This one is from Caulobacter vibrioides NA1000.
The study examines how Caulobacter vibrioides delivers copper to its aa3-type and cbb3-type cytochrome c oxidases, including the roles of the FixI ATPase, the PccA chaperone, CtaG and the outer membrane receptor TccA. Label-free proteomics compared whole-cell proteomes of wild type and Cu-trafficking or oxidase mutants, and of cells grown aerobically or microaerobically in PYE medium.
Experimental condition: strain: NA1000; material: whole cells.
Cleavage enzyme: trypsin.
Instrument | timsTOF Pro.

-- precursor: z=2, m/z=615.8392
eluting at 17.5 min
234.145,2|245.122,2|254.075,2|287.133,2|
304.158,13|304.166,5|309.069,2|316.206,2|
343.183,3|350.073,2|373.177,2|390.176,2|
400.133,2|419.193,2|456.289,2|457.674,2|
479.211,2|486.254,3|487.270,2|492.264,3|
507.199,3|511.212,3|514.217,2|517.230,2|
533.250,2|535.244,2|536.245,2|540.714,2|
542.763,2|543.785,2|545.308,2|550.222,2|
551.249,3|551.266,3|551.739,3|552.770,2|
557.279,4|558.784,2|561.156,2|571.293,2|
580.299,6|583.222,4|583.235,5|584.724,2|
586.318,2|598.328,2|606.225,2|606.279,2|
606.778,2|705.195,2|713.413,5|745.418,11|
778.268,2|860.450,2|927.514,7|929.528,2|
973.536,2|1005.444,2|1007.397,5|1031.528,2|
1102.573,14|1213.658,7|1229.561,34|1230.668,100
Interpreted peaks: 304.158 y(2) +ER, 419.193 y(3) +D, 745.418 y(6) +KVV, 860.450 y(7) +D, 973.536 y(8) +L, 487.270 y(8)^2, 1102.573 y(9) +E, 486.254 b(4), 713.413 b(6) +KV, 927.514 b(8) +VD, 287.133 y(2)-NH3, 1230.668 p
Interpretation: KELDKVVDER [high]
Formula: C52H91N15O19 | Calculated mass: 1229.6616 Da | Intensity explained: 50% | Bonds covered: 7 of 9 | Protein's organism: Caulobacter vibrioides | Observed mass: 1229.664 Da